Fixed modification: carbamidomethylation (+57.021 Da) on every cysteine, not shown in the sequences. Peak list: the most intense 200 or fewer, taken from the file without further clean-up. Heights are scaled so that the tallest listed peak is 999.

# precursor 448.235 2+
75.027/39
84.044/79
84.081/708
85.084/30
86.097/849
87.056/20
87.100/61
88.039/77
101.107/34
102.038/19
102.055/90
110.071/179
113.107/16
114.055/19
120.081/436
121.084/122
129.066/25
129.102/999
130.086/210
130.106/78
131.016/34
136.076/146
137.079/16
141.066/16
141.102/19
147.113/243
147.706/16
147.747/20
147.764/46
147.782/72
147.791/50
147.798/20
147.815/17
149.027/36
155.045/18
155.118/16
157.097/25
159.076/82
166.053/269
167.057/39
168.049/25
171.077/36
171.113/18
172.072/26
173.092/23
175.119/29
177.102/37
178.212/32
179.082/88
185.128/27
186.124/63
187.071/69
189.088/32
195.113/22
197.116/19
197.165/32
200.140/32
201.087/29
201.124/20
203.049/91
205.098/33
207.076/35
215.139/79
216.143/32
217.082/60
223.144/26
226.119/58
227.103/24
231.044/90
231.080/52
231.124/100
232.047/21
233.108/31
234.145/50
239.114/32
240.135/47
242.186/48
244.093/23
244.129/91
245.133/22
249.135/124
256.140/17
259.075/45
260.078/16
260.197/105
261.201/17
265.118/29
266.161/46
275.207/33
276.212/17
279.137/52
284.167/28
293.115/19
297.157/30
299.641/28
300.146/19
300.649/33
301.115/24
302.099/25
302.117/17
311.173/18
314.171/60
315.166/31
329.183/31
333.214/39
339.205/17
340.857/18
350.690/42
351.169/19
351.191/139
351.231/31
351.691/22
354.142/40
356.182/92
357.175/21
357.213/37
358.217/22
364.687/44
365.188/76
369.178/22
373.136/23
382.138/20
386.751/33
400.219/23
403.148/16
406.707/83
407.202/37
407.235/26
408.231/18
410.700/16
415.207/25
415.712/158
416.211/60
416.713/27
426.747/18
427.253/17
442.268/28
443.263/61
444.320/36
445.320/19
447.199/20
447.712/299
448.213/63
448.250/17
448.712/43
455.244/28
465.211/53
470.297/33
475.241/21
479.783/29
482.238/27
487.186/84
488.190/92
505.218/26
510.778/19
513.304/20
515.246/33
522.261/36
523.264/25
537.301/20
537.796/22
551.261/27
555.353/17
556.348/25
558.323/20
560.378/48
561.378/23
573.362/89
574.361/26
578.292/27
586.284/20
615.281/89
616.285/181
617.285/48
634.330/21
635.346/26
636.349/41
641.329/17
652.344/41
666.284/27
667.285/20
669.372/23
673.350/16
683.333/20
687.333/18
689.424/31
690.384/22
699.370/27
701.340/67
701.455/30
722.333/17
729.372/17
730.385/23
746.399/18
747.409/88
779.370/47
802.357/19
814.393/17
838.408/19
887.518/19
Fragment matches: y1 +K (147.113) | y2 +L (260.197) | y5 +KS[Phospho]P (652.344) | b2 +KD (244.129) | y1-H2O (129.102) | y1-NH3 (130.086) | y2-H2O (242.186) | y5-H2O (634.330) | y6-H3PO4 (669.372) | b2-H2O (226.119) | b2-NH3 (227.103) | a1 (101.107) | K-NH3 immonium (84.081) | L/I immonium (86.097) | D immonium (88.039) | K-NH3 immonium 13C (85.084) | L/I immonium 13C (87.100) | y1-H2O 13C (130.106) | b2 13C (245.133) | y2 13C (261.201)
Top hit: KDKS[Phospho]PLK [95%]
Chemical formula: C36H67N10O14P | Intensity explained: 32% | Measured neutral mass: 894.455 Da | Order not fixed by the main ion series: K1-D2, K3-P5

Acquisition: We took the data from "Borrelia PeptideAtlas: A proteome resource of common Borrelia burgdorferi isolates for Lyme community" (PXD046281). The sample material stems from Borreliella burgdorferi. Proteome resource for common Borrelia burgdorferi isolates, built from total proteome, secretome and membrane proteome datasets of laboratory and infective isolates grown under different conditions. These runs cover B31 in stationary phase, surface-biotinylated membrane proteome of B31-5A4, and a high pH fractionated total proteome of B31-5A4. Sample details: run type: fraction series; strain: B31-5A4; extract: total proteome, high pH reversed-phase fractionation; fraction: fraction 12.